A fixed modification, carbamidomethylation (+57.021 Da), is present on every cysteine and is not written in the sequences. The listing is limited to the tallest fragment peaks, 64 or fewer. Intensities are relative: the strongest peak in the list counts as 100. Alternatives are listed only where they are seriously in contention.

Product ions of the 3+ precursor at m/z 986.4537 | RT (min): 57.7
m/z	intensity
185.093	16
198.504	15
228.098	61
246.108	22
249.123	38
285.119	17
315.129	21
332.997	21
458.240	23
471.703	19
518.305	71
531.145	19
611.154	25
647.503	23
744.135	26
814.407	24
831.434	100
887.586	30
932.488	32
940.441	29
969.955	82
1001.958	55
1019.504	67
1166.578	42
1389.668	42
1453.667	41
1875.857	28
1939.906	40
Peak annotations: 185.09: internal PS, 228.10: b3-H2O, 246.11: b3, 249.12: internal TF, 315.13: b4-H2O, 518.31: y4, 814.41: y7-NH3, 831.43: y7, 932.49: y8, 969.96: y18-CH4SO 2+, 1001.96: y18 2+, 1019.50: y9, 1166.58: y10
Best match: SSASSTFTSVPSM(ox)GIGM(ox)MFSTPTDNTKR (50%); alternatively SSASSTFTSVPSM(ox)GIGMM(ox)FSTPTDNTKR (20%); alternatively SSASSTFTSVPSMGIGM(ox)M(ox)FSTPTDNTKR (20%)
Too few site-determining ions to place the modification firmly.
Source protein: SCY1-like protein 2 (SCYL2, Q6P3W7)
Location: 740-767
Taxon: Homo sapiens
Observed mass: 2956.339 Da

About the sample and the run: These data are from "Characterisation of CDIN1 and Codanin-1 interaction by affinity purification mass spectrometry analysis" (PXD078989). The sample was sourced from Homo sapiens. FLAG-M2 magnetic bead immunoprecipitation; on-bead urea denaturation, TCEP reduction, chloroacetamide alkylation, LysC/trypsin digestion, C18 stage tip cleanup (SP3 for detergent-containing samples); LC-MS/MS on Q Exactive. The sample: strain: HUDEP-2. Peptides were produced with trypsin as the protease. Note that the data were acquired on Q Exactive with HCD fragmentation.